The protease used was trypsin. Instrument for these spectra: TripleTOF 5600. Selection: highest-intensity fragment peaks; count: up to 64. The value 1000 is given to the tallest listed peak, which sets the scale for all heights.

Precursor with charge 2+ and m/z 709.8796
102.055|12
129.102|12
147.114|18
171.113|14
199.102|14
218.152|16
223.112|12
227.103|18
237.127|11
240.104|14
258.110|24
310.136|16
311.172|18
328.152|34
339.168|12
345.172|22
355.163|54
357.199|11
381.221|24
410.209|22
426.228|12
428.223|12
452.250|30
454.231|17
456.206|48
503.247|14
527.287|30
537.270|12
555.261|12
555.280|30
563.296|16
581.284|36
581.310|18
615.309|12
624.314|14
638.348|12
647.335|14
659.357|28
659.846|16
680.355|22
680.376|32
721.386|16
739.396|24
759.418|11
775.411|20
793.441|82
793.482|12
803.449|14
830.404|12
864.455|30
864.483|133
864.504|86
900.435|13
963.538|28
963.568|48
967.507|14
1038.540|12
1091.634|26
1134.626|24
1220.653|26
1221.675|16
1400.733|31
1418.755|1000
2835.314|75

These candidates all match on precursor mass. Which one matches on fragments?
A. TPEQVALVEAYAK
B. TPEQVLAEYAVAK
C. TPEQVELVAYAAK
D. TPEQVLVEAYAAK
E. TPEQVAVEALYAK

A
Count the b and y ions that match: 17 for A, 11 for B, 11 for C, 11 for D and 12 for E.

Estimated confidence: secure
Peak annotations: imm E 102.055; y1-H2O 129.102; y1 147.114; a2 171.113; y2 218.152; b3-H2O 310.136; b3 328.152; int(PEQ) 355.163; y3 381.221; y4 452.250; int(PEQV) 454.231; b4 456.206; b5-H2O 537.270; b5 555.280; y5 581.284; int(PEQVAL) 638.348; y12^2 659.357; y6 680.355; b7-H2O 721.386; b7 739.396; y7 793.441; y8 864.483; y9 963.538; b9 967.507; b10 1038.540; y11 1220.653; p 1418.755